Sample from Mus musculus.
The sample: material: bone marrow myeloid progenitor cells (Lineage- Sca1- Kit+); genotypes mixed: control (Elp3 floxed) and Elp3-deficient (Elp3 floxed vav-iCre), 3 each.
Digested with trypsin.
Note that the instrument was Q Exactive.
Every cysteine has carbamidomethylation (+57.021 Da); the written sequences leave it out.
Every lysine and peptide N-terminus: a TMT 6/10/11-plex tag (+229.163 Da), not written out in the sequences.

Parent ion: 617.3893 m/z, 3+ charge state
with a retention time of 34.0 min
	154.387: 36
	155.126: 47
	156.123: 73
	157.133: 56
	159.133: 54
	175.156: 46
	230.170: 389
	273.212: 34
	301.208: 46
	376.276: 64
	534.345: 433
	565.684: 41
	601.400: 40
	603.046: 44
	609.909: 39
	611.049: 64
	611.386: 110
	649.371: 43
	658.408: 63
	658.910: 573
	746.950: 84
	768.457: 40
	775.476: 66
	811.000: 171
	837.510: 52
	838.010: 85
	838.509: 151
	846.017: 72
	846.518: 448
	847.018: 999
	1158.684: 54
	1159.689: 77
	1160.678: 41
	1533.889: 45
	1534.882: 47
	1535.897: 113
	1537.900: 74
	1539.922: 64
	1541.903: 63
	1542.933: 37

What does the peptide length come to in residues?
9 amino acid residues.

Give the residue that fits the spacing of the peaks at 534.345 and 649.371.
A residue mass of 115.027, that of aspartate (D), matches the observed gap of 115.026.

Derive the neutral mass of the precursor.
Neutral mass: 1849.146 Da; formula: (m/z − 1.00728) × 3.

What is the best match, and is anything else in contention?
AGKEKDGTK (98%)

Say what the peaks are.
b6++ 658.91
y3 534.35
tag ion 230.17
precursor-H2O+++ 611.39
y8++ 775.48
y1 376.28
b1 301.21
y4 649.37
b5++ 601.40
a1 273.21

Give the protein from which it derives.
Chromobox protein homolog 3 (Cbx3, P23198), residues 82 to 90.

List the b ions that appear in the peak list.
b1, b5 and b6.

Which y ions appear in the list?
y1, y3, y4 and y8.

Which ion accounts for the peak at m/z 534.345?
At m/z 534.345: y3, corresponding to the last 3 residues (GTK), charge 1+.